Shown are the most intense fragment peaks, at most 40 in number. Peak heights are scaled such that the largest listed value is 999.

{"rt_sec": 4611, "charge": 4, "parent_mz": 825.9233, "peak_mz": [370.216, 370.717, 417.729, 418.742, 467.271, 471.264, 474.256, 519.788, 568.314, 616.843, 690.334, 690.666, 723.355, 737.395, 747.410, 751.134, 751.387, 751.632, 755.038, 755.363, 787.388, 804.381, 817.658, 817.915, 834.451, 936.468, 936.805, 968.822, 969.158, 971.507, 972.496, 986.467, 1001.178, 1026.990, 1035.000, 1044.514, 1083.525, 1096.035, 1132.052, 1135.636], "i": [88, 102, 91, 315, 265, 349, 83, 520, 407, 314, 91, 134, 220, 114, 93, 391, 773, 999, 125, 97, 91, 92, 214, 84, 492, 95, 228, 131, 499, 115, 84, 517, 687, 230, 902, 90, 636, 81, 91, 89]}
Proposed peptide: VAEPPPRPPPPPPPTGQMNGTVDHPPPAAPER (prob. 0.90)
Chemical formula: C147H226N42O43S; Monoisotopic mass: 3299.6510 Da; Intensity explained: 77%; Bond coverage: 12 of 31; Protein match: BRD4-interacting chromatin-remodeling complex-associated protein (BICRA, Q9NZM4); Protein positions: 1342-1373; Taxon: Homo sapiens; Precursor neutral mass: 3299.664 Da; Order taken from the database: V1-E3, P6-R7, P14-D23, P26-R32
Annotated peaks:
- 417.729: y8^2+
- 471.264: b9^2+
- 519.788: b10^2+
- 568.314: b11^2+
- 616.843: b12^2+
- 690.334: y20^3+
- 690.666: y20^3+ 13C
- 737.395: y7
- 747.410: b7
- 751.134: y29^4+
- 751.387: y29^4+ 13C
- 751.632: y29^4+ 13C2
- 755.038: y22^3+
- 787.388: y23^3+
- 834.451: y8
- 936.468: y27^3+
- 936.805: y27^3+ 13C
- 968.822: y28^3+
- 971.507: y9
- 986.467: y19^2+
- 1001.178: y29^3+
- 1035.000: y20^2+
- 1083.525: y21^2+
- 1132.052: y22^2+
- 1135.636: b11

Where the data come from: Source species: Homo sapiens. The sample: strain: HEK293T; material: cells. The protein sample was treated with trypsin for digestion. Peptide fragmentation: HCD.